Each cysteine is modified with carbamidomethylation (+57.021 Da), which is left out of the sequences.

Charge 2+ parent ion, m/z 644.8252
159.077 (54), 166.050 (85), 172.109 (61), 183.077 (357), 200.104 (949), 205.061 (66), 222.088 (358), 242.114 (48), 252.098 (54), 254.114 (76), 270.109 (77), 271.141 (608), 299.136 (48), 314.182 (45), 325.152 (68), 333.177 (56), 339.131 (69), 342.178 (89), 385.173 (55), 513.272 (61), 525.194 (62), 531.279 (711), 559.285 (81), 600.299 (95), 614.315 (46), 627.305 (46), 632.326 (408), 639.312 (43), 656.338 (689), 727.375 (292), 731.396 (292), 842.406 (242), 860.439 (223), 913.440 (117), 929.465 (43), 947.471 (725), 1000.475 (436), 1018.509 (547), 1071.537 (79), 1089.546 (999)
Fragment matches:
333.18	y3 +GEK
531.28	y5 +PT
632.33	y6 +T
731.40	y7 +V
860.44	y8 +E
947.47	y9 +S
1018.51	y10 +A
1089.55	y11 +A
200.10	b2 +AQ
271.14	b3 +A
342.18	b4 +A
513.27	y5-H2O
614.32	y6-H2O
929.47	y9-H2O
1071.54	y11-H2O
600.30	y12-H2O^2
183.08	b2-NH3
254.11	b3-NH3
325.15	b4-NH3
639.31	b7-H2O
172.11	a2
314.18	a4
159.08	int AS
385.17	int PTGE
First choice: AQAASEVTPTGEK, near certain, 99%
Theoretical neutral mass: 1287.6307 Da
Precursor error: +4.0 ppm
Organism: Homo sapiens
Observed mass: 1287.636 Da
Residues whose order the peaks leave open: A1-Q2, P9-T10, G11-K13

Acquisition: This one is from Homo sapiens. Frag. method: HCD.